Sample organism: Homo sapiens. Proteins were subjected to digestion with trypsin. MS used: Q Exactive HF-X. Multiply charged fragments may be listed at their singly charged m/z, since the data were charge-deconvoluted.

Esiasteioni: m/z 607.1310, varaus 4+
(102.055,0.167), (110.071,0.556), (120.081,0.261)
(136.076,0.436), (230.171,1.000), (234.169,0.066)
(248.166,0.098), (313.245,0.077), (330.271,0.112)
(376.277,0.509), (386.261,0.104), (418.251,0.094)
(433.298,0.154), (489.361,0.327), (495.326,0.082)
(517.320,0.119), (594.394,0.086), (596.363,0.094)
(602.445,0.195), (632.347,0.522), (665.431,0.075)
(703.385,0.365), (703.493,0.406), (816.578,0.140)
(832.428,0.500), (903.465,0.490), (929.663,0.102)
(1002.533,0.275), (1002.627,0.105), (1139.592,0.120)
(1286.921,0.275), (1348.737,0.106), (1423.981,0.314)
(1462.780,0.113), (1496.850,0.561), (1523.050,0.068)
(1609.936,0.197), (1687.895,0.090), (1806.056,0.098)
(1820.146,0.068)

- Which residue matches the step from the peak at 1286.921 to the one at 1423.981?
  The spacing comes out at 137.060. That corresponds to histidine (H), residue mass 137.059.

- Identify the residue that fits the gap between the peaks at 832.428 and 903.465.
  Gap 71.037: alanine (A), residue mass 71.037.

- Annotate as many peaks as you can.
  y1 +K(tmt) at 376.277 | y2 +I at 489.361 | y3 +L at 602.445 | y4 +T at 703.493 | y5 +L at 816.578 | y6 +L at 929.663 | y7 +K(tmt) at 1286.921 | y8 +H at 1423.981 | y9 +V at 1523.050 | b2 +(tmt)-ST at 418.251 | b3 +V at 517.320 | b4 +D at 632.347 | b5 +A at 703.385 | b6 +E at 832.428 | b7 +A at 903.465 | b8 +V at 1002.533 | b9 +H at 1139.592 | b10 +K(tmt) at 1496.850 | b11 +L at 1609.936 | b13-H2O at 1806.056 | HK(tmt) internal at 495.326 | VHK(tmt) internal at 594.394 | AVHK(tmt) internal at 665.431 | imm. E at 102.055 | imm. H at 110.071 | whole tag at 230.171

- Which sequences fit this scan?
  (tmt)-STVDAEAVHK(tmt)LLTLIK(tmt)
P(correct): 99%

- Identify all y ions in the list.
  y1, y2, y3, y4, y5, y6, y7, y8 and y9.